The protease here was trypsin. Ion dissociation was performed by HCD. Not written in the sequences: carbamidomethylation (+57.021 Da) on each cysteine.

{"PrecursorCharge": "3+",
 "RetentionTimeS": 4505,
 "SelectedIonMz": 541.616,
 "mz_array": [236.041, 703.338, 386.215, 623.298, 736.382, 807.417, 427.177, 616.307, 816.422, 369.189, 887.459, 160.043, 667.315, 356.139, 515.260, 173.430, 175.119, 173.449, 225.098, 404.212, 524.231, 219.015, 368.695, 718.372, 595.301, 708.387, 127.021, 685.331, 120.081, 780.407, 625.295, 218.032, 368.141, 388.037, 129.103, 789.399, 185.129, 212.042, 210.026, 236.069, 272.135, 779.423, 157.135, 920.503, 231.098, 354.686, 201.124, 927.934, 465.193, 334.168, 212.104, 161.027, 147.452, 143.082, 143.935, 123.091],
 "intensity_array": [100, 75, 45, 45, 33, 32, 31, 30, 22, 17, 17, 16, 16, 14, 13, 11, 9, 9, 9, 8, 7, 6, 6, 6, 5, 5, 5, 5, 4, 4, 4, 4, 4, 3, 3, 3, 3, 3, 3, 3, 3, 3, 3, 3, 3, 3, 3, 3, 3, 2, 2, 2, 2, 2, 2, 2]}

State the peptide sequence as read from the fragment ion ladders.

The precursor is at m/z 541.616, its charge is 3+, and its neutral mass is 1621.826 Da.

Series: y; read from: C-terminus; start: water plus a proton (19.018):
y1 175.119: +156.101 = R
y3 386.215: +211.096 = a gap (could be N + P, in either order)
y4 515.260: +129.045 = E
y5 616.307: +101.047 = T
y6 703.338: +87.031 = S
y7 816.422: +113.084 = L/I
y8 887.459: +71.037 = A
From the last y ion to the intact peptide (MH+): 735.37 = a stretch that the mass alone does not identify

The b series goes from the N-terminus, and its starting value is a proton (1.007):
b2 225.098: +224.091 = a gap (could be H + S, in either order)
b3 356.139: +131.041 = M
b4 427.177: +71.038 = A
b5 524.231: +97.054 = P
b6 623.298: +99.067 = V
b7 736.382: +113.084 = L/I
b8 807.417: +71.035 = A
b9 920.503: +113.086 = L/I

Partial sequence: [gap 224.091]MAPVLALSTE[gap 211.096]R. L stands for leucine or isoleucine, which have the same mass.

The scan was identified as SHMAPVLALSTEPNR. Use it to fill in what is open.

SH accounts for the 224.091 gap (calc. 224.091).
PN accounts for the 211.096 gap (calc. 211.096).
Total: 1621.825 Da calculated, 1621.826 Da from the precursor.

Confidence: 0.99
Labelled peaks:
m/z 175.119: y1
m/z 386.215: y3
m/z 515.260: y4
m/z 616.307: y5
m/z 703.338: y6
m/z 816.422: y7
m/z 887.459: y8
m/z 225.098: b2
m/z 356.139: b3
m/z 427.177: b4
m/z 524.231: b5
m/z 623.298: b6
m/z 736.382: b7
m/z 368.695: b7++
m/z 807.417: b8
m/z 404.212: b8++
m/z 920.503: b9
m/z 272.135: y2-NH3
m/z 369.189: y3-NH3
m/z 685.331: y6-H2O
m/z 718.372: b7-H2O
m/z 595.301: a6
m/z 708.387: a7
m/z 779.423: a8
m/z 157.135: internal LA-CO
m/z 185.129: internal LA
m/z 201.124: internal LS
m/z 212.104: internal PN
m/z 231.098: internal TE